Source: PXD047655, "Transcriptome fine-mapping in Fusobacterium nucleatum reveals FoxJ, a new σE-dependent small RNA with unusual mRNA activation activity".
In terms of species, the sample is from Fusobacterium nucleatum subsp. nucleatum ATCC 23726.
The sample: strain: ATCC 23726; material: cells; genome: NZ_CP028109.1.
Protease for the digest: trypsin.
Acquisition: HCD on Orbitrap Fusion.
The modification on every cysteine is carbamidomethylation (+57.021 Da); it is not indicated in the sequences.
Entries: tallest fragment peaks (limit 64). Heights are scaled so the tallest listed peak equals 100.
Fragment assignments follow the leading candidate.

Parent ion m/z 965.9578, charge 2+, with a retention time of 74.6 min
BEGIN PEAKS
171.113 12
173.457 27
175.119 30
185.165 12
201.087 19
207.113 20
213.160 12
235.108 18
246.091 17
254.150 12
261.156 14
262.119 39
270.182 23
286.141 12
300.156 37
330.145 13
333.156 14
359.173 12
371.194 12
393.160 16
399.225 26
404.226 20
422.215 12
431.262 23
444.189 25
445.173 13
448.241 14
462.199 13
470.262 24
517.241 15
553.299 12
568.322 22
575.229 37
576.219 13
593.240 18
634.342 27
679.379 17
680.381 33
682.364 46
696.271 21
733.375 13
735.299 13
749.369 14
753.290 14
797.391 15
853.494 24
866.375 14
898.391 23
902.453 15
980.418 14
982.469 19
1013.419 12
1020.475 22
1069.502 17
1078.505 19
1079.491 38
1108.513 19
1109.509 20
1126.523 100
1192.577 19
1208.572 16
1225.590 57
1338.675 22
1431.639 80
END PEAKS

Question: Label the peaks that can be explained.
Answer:
- 201.09: b2+
- 261.16: y2+
- 270.18: int. LVG
- 330.15: b3-H2O+
- 333.16: int. AFN
- 359.17: int. NML
- 393.16: int. FNM
- 422.22: int. HGLN
- 431.26: y4+
- 444.19: b4-H2O+
- 445.17: b4-NH3+
- 462.20: b4+
- 568.32: y5+
- 575.23: b5-H2O+
- 576.22: b5-NH3+
- 593.24: b5+
- 682.36: y7+
- 797.39: y8+
- 982.47: y10+
- 1069.50: y11+
- 1108.51: y12-H2O+
- 1109.51: y12-H2O+ isotope
- 1126.52: y12+
- 1208.57: y13-NH3+
- 1225.59: y13+
- 1338.68: y14+

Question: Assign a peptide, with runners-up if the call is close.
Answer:
* EAFNMLVGSGQDGGHGLNK	99%

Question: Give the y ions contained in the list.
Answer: y2, y4, y5, y7, y8, y10, y11, y12, y13 and y14.